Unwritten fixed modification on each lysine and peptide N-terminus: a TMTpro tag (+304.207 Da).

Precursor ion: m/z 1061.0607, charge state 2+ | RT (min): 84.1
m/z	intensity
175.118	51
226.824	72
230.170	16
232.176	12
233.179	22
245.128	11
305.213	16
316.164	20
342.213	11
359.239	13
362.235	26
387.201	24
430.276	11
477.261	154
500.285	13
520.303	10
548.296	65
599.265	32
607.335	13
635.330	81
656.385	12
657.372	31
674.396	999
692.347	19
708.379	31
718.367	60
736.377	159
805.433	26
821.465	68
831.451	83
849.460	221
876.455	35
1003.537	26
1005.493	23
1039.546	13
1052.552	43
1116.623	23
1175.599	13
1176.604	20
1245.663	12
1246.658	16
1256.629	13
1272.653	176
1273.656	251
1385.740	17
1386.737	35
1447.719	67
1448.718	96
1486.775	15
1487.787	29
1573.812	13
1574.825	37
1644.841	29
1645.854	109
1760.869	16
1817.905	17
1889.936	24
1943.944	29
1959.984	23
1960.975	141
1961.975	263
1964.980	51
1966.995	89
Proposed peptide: GDASTLPGIESDPFAALR
Confidence: almost certain
Monoisotopic mass: 2120.1074 Da | Mass error: -0.3 ppm | Cleavages seen: 14 of 17 | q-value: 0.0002 | Source protein: Uncharacterized protein (Bd0149, Q6MRD8) | Residues: 344-361 | Organism: Bdellovibrio bacteriovorus | Residues whose order the peaks leave open: S11-D12, P13-F14, A16-L17
Ions assigned:
175.118	51	y1
226.824	72	unknown
230.170	16	unknown
232.176	12	unknown
233.179	22	unknown
245.128	11	int PF
305.213	16	intact tag
316.164	20	int PFA
342.213	11	y3-NH3
359.239	13	y3
362.235	26	b1
387.201	24	int PFAA
430.276	11	y4
477.261	154	b2
500.285	13	int PFAAL
520.303	10	a3
548.296	65	b3
599.265	32	int PGIESD
607.335	13	a4
635.330	81	b4
656.385	12	unknown
657.372	31	y6-NH3
674.396	999	y6
692.347	19	unknown
708.379	31	a5
718.367	60	b5-H2O
736.377	159	b5
805.433	26	unknown
821.465	68	a6
831.451	83	b6-H2O
849.460	221	b6
876.455	35	y8
1003.537	26	b8
1005.493	23	y9
1039.546	13	unknown
1052.552	43	precursor-NH3 2+
1116.623	23	b9
1175.599	13	y11
1176.604	20	unknown
1245.663	12	b10
1246.658	16	b10 isotope
1256.629	13	unknown
1272.653	176	y12
1273.656	251	y12 isotope
1385.740	17	y13
1386.737	35	unknown
1447.719	67	b12
1448.718	96	b12 isotope
1486.775	15	y14
1487.787	29	unknown
1573.812	13	y15
1574.825	37	unknown
1644.841	29	y16
1645.854	109	unknown
1760.869	16	unknown
1817.905	17	unknown
1889.936	24	unknown
1943.944	29	unknown
1959.984	23	unknown
1960.975	141	unknown
1961.975	263	unknown
1964.980	51	unknown
1966.995	89	unknown

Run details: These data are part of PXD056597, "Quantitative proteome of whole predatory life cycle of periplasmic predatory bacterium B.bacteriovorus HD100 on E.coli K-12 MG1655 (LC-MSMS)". The sample was obtained from Bdellovibrio bacteriovorus HD100. Sample conditions: strain: HD100 and K-12 MG1655; material: cell pellet; genotype: wild type; medium: Ca/HEPES buffer. Cleaved with trypsin. Instrument | Orbitrap Fusion Lumos.